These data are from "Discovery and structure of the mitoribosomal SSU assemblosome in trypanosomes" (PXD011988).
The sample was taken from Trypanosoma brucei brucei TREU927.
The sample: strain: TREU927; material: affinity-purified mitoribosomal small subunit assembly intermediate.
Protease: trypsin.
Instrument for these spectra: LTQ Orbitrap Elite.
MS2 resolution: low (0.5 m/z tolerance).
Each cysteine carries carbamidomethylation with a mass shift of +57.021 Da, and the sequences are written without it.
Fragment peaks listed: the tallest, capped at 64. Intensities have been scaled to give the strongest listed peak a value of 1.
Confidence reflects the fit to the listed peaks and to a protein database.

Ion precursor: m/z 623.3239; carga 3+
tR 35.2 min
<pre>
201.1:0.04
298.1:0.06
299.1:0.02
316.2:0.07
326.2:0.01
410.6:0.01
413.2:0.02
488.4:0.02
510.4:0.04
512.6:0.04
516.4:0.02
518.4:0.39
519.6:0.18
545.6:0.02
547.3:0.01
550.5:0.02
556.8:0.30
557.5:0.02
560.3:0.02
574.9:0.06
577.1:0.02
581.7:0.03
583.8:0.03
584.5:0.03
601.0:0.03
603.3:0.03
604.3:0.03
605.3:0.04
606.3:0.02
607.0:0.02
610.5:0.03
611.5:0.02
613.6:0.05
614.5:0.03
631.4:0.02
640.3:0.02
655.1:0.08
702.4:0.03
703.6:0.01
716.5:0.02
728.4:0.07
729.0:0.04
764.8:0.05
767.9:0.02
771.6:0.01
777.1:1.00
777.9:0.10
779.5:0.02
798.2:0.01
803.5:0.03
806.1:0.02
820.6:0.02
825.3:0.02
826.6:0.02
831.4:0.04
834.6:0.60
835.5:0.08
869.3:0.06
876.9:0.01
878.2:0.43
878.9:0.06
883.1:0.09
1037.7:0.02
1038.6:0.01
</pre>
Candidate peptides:
* ISDPFAAEPHSIGVSGGVK: 99%
Modified residues: none | Calculated mass: 1866.9476 Da | Precursor error: +1.2 ppm | Explained intensity: 68% | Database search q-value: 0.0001 | Organism: Trypanosoma brucei | Observed mass: 1866.950 Da
Fragment ions:
<pre>
201.1:0.04 = b2
298.1:0.06 = b3-H2O
299.1:0.02 = n/a
316.2:0.07 = b3
326.2:0.01 = n/a
410.6:0.01 = n/a
413.2:0.02 = n/a
488.4:0.02 = n/a
510.4:0.04 = n/a
512.6:0.04 = n/a
516.4:0.02 = n/a
518.4:0.39 = y16³⁺
519.6:0.18 = n/a
545.6:0.02 = n/a
547.3:0.01 = n/a
550.5:0.02 = n/a
556.8:0.30 = y17³⁺
557.5:0.02 = n/a
560.3:0.02 = b5
574.9:0.06 = n/a
577.1:0.02 = b11²⁺
581.7:0.03 = n/a
583.8:0.03 = y12²⁺
584.5:0.03 = n/a
601.0:0.03 = n/a
603.3:0.03 = y7
604.3:0.03 = n/a
605.3:0.04 = n/a
606.3:0.02 = n/a
607.0:0.02 = n/a
610.5:0.03 = n/a
611.5:0.02 = n/a
613.6:0.05 = n/a
614.5:0.03 = n/a
631.4:0.02 = b6
640.3:0.02 = n/a
655.1:0.08 = y14²⁺
702.4:0.03 = n/a
703.6:0.01 = n/a
716.5:0.02 = n/a
728.4:0.07 = y15²⁺
729.0:0.04 = n/a
764.8:0.05 = n/a
767.9:0.02 = n/a
771.6:0.01 = n/a
777.1:1.00 = y16²⁺
777.9:0.10 = n/a
779.5:0.02 = n/a
798.2:0.01 = n/a
803.5:0.03 = y9
806.1:0.02 = n/a
820.6:0.02 = n/a
825.3:0.02 = n/a
826.6:0.02 = n/a
831.4:0.04 = b8
834.6:0.60 = y17²⁺
835.5:0.08 = n/a
869.3:0.06 = n/a
876.9:0.01 = n/a
878.2:0.43 = y18²⁺
878.9:0.06 = n/a
883.1:0.09 = n/a
1037.7:0.02 = n/a
1038.6:0.01 = n/a
</pre>